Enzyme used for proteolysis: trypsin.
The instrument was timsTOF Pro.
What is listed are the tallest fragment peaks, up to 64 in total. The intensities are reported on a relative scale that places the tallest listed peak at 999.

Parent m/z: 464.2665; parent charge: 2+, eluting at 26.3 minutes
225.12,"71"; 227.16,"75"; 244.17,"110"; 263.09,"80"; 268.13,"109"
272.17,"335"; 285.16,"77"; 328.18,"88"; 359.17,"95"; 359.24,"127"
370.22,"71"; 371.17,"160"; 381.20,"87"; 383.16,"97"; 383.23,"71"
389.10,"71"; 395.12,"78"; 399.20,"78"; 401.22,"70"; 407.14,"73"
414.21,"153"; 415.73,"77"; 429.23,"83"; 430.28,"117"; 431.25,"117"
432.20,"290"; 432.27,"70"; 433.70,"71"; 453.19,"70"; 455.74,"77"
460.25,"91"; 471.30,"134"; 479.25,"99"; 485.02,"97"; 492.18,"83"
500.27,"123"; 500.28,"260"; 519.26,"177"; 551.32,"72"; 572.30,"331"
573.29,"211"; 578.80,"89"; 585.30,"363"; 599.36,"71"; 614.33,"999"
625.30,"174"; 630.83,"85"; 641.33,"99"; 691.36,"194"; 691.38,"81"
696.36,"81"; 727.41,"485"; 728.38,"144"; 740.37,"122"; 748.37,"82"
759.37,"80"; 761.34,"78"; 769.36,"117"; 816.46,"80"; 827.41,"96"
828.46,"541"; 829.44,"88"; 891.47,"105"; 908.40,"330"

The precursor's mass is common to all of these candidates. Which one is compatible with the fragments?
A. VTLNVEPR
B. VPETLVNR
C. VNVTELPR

Best fit: A
Series b and y, matched ions: 6 for A, 1 for B and 2 for C.

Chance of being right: 0.99
Fragment assignments:
y2 272.17
y3 401.22
y4 500.28
y5 614.33
y6 727.41
y7 828.46